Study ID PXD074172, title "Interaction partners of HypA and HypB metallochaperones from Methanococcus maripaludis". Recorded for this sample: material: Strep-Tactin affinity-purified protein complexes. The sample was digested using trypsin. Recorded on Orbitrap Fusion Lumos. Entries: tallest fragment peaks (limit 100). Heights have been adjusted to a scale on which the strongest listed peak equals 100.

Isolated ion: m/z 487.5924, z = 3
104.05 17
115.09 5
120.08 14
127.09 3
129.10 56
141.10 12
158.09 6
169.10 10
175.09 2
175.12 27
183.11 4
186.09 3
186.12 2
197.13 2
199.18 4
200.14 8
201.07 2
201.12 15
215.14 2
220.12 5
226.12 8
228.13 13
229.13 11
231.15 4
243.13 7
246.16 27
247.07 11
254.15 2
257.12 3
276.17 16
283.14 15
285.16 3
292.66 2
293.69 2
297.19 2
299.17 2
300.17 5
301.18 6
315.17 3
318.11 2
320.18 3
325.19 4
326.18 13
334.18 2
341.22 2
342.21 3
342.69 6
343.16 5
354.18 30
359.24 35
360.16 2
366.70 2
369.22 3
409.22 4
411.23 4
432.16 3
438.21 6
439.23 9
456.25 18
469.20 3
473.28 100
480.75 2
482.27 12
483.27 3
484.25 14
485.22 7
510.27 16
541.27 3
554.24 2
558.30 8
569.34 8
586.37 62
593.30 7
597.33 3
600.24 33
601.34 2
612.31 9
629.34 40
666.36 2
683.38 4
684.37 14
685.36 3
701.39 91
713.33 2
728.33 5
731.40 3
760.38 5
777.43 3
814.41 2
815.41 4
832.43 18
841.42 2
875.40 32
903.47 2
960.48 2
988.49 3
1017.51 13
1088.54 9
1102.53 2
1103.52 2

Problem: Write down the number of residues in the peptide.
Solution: 14 residues long.

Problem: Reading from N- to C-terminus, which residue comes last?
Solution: R (arginine).

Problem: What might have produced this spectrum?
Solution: FKPAGGAMDLNLAR, 90%; else KFPAGGAMDLNLAR, 10%
Two adjacent residues could be the other way round.

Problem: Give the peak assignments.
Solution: {"104.05": "imm M", "120.08": "imm F", "141.10": "internal PA-CO", "158.09": "y1-NH3", "169.10": "internal PA", "175.12": "y1", "186.09": "internal AGG", "200.14": "internal LN-CO", "226.12": "internal PAG", "228.13": "internal LN", "229.13": "y2-NH3", "246.16": "y2", "247.07": "internal MD", "257.12": "internal AGGA", "276.17": "b2", "283.14": "internal PAGG", "293.69": "y5++", "297.19": "internal KPA", "299.17": "internal NLA", "315.17": "b7++", "318.11": "internal AMD", "341.22": "internal LNL", "342.21": "y3-NH3", "343.16": "internal DLN", "354.18": "internal PAGGA", "359.24": "y3", "360.16": "internal MDL", "438.21": "b9++", "456.25": "y4-NH3", "473.28": "y4", "480.75": "y9++", "483.27": "b5-H2O", "484.25": "b5-NH3", "485.22": "internal PAGGAM", "541.27": "b6-NH3", "558.30": "b6", "569.34": "y5-NH3", "586.37": "y5", "593.30": "y12++", "601.34": "a7", "612.31": "b7-NH3", "629.34": "b7", "683.38": "y6-H2O", "684.37": "y6-NH3", "701.39": "y6", "760.38": "b8", "814.41": "y7-H2O", "815.41": "y7-NH3", "832.43": "y7", "875.40": "b9", "903.47": "y8", "960.48": "y9", "988.49": "b10", "1017.51": "y10", "1088.54": "y11", "1102.53": "b11", "1103.52": "b11 isotope"}

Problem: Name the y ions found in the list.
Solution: y1, y2, y3, y4, y5, y6, y7, y8, y9, y10, y11 and y12.